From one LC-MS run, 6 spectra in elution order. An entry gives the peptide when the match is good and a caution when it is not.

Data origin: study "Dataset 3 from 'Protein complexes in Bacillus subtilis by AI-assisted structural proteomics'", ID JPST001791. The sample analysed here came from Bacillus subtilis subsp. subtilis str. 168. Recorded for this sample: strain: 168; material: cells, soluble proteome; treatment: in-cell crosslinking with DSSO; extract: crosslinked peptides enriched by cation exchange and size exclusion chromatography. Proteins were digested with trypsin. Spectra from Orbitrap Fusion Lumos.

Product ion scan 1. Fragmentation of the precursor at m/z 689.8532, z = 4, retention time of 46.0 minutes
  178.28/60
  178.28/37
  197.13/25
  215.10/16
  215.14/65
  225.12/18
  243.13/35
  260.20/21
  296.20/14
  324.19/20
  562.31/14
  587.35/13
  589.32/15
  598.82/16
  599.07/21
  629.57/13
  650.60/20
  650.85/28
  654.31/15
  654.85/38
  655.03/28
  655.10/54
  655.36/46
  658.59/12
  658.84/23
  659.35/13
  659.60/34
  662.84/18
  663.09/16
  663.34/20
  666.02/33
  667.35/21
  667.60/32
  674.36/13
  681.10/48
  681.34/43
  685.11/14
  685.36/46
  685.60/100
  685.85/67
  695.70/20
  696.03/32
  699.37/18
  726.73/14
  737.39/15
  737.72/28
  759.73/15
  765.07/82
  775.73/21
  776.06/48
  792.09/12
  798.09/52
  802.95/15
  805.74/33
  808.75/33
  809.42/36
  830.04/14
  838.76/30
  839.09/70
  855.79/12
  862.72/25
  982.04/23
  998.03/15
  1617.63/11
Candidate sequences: unidentified
Precursor neutral mass: 2755.384 Da

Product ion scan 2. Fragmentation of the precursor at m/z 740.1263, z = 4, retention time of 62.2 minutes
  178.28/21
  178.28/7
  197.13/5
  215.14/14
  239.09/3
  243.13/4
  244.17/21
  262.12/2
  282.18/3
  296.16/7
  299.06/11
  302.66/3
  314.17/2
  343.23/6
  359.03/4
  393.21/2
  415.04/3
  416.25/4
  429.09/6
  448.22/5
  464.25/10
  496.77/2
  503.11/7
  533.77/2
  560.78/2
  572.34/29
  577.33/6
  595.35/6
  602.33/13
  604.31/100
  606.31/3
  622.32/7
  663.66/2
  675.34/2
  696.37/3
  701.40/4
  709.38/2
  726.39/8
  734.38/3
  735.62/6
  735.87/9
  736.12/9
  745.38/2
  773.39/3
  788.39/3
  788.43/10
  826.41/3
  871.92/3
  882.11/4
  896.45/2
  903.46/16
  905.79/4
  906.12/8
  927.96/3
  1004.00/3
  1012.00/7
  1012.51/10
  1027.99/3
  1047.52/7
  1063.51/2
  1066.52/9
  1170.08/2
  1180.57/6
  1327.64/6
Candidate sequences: unidentified
Precursor neutral mass: 2956.476 Da

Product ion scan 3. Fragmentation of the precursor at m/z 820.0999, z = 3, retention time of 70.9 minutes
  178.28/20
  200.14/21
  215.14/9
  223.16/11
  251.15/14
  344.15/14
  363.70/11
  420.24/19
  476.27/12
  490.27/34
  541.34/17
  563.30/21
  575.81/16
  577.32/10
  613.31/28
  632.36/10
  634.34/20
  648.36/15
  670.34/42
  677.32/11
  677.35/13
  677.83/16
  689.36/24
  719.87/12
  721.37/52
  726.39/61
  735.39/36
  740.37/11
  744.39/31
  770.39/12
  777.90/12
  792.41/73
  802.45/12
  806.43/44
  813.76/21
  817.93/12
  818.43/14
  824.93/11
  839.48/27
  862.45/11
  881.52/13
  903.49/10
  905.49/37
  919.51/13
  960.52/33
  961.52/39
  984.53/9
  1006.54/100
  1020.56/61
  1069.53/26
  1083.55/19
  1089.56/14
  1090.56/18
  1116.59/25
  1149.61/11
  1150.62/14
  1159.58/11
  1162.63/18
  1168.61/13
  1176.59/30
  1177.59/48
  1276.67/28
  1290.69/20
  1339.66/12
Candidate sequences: no peptide assigned
Precursor neutral mass: 2457.278 Da

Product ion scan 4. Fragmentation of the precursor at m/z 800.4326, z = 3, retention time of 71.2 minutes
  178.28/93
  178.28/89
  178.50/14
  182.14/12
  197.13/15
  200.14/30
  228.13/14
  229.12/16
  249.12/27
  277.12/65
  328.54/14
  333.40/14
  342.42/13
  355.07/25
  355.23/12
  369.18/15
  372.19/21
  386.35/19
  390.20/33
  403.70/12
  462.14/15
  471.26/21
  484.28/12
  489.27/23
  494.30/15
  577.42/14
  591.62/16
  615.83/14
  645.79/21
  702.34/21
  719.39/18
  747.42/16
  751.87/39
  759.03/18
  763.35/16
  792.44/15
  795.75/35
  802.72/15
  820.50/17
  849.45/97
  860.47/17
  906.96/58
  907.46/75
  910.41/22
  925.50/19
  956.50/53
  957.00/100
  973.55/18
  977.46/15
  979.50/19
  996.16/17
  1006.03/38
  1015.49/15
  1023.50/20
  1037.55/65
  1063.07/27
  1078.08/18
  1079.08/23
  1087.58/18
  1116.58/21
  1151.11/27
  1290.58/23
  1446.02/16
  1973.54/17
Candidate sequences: unidentified
Precursor neutral mass: 2398.276 Da

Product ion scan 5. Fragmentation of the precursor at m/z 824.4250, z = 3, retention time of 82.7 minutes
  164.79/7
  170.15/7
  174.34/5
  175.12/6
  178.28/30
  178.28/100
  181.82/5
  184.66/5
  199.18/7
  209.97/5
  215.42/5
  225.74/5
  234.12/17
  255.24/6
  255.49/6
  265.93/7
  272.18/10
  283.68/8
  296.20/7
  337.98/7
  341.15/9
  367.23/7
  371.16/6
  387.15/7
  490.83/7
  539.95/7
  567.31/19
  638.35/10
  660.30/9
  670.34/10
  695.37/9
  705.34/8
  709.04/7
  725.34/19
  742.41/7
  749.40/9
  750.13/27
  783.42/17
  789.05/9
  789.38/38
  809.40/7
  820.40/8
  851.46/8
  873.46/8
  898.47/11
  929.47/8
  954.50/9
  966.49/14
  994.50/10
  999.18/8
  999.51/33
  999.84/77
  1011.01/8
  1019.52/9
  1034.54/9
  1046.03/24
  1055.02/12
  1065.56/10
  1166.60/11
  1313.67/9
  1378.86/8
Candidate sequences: unassigned
Precursor neutral mass: 2470.253 Da

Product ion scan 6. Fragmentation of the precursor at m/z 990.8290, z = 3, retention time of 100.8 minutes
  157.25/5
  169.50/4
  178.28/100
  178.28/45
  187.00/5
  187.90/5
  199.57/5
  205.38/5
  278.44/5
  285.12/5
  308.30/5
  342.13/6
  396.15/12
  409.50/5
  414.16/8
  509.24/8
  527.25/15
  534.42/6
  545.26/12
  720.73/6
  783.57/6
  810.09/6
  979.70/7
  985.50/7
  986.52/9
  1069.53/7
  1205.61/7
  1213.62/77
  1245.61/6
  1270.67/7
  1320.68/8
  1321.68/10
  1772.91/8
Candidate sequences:
1) ENSTLPEDITVSLDVIEEELTQDKPR (60%)
2) none of these (40%)
Precursor neutral mass: 2969.465 Da
Marked peaks:
ion	m/z
int. PED	342.13
b4-H2O	414.16
b5-H2O	527.25
b5	545.26
y8	986.52
y21++	1213.62
y23++	1320.68